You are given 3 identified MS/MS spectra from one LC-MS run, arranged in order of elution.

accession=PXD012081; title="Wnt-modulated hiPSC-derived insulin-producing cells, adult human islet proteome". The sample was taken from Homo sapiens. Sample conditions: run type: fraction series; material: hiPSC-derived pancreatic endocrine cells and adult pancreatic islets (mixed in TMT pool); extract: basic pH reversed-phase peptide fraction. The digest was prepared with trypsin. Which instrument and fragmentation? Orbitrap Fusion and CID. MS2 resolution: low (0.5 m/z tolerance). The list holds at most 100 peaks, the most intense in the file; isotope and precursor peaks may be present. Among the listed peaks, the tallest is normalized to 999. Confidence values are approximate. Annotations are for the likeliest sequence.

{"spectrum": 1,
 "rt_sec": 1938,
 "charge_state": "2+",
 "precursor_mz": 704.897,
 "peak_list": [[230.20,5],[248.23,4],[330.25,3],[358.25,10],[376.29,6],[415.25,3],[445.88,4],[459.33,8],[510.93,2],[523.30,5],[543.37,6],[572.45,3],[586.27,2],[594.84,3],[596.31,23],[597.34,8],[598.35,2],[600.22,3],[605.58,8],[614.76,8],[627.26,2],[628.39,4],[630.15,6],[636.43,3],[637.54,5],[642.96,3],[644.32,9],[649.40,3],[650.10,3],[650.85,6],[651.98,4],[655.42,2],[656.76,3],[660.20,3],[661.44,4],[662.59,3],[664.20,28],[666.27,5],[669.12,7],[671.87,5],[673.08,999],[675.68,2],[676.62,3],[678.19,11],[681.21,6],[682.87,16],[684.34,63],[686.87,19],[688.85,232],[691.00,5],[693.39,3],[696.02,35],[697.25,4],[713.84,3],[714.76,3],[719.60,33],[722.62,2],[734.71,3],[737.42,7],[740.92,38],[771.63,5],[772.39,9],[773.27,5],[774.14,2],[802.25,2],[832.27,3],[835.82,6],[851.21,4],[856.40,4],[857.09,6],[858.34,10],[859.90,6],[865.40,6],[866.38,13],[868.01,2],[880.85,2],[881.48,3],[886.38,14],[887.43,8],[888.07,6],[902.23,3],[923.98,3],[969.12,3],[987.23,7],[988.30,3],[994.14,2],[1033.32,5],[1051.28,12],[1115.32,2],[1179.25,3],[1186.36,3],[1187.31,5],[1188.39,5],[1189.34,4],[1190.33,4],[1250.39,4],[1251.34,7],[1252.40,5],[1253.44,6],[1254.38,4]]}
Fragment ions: 719.60 (y4-H2O+), 696.02 (parent-H2O++)
Plausible peptides: {"[TMT6plex]-QGQETIM[Oxidation]K[TMT6plex]": "90%"}
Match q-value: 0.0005

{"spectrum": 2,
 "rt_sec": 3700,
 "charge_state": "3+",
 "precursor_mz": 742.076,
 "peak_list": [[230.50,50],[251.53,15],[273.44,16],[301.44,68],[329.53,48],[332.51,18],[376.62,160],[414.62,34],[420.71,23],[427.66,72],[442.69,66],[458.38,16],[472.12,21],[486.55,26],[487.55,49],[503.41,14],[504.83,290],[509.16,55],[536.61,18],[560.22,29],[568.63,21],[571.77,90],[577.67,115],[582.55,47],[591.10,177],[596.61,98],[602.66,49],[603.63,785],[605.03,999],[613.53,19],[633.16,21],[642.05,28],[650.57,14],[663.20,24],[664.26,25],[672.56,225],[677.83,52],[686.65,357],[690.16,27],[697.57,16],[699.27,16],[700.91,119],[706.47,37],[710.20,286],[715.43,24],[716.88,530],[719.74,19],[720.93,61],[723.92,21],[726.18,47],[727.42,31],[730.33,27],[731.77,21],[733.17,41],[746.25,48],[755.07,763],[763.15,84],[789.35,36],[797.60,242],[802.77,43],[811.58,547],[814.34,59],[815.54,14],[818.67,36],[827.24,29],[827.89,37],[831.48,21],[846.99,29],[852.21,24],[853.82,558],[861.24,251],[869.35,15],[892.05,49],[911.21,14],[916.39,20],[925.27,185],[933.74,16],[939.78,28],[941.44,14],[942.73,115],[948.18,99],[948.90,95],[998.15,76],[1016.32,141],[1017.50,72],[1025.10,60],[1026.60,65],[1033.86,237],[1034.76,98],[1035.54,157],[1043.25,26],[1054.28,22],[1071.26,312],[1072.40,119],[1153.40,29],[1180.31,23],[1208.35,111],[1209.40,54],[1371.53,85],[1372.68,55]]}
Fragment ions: 376.62 (y1+), 504.83 (y2+), 603.63 (y3+), 716.88 (y4+), 853.82 (y5+), 577.67 (y7++), 642.05 (y8++), 763.15 (y10++), 827.89 (y11++), 948.90 (y13++), 329.53 (b1+), 442.69 (b2+), 571.77 (b3+), 942.73 (b6+), 605.03 (b8++), 686.65 (b9++), 755.07 (b10++), 811.58 (b11++), 861.24 (b12++), 925.27 (b13++), 486.55 (y2-H2O+), 487.55 (y2-NH3+), 797.60 (b5-NH3+), 301.44 (a1+), 414.62 (a2+), 672.56 (a4+)
Plausible peptides: {"[TMT6plex]-VLEENQEHYHIVQK[TMT6plex]": "99%"}
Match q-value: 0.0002

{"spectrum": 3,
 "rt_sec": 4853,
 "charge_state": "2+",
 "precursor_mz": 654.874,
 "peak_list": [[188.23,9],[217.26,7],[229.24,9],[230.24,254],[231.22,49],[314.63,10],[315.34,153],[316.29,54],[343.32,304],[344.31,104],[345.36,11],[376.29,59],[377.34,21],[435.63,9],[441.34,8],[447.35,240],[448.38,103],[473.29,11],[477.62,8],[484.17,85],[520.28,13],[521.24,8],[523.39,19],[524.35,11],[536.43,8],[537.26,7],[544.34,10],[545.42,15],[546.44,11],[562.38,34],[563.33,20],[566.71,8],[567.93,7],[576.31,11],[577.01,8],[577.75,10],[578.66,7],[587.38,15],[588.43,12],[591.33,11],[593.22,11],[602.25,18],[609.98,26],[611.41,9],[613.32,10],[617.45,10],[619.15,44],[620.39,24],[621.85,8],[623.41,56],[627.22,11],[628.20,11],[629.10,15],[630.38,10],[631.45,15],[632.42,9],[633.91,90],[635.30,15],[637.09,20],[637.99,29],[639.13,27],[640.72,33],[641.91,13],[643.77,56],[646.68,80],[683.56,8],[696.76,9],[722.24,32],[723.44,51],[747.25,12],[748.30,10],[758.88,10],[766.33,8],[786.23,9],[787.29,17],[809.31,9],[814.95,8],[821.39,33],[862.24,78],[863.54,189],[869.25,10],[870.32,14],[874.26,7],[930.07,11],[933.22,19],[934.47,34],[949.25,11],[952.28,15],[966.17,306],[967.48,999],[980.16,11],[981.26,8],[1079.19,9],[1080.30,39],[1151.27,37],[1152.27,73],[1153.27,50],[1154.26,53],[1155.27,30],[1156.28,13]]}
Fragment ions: 376.29 (y1+), 447.35 (y2+), 562.38 (y3+), 722.24 (y4+), 484.17 (y6++), 343.32 (b1+), 315.34 (a1+), 377.34 (y1+ iso1)
Plausible peptides: {"[TMT6plex]-IPFC[Carbamidomethyl]DAK[TMT6plex]": "95%"}
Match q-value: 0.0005